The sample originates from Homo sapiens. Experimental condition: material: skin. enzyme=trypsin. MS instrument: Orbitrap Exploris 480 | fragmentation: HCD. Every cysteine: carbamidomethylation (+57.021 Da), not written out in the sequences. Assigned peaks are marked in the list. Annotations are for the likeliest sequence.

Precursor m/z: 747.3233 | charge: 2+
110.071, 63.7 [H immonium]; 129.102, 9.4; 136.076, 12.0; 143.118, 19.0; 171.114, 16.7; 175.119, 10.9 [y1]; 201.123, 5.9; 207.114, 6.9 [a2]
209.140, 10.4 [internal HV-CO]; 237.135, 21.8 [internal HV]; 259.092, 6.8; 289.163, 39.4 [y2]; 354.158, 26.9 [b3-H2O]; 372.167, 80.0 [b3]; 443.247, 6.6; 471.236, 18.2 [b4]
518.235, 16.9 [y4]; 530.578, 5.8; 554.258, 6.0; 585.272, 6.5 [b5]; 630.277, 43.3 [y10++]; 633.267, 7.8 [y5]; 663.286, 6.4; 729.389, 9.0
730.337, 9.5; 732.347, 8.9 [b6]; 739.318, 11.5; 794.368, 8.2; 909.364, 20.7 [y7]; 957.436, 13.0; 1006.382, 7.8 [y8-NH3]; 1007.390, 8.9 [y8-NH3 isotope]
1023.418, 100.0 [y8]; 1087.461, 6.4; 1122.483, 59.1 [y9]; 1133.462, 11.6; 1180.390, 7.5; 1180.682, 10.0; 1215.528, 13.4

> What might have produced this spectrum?
SFHVNFEDNDNR [99%]

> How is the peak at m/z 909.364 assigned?
The signal at m/z 909.364 is annotated y7: the last 7 residues (FEDNDNR), charge 1+.

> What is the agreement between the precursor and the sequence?
Expected m/z 747.3238; deviation -0.7 ppm.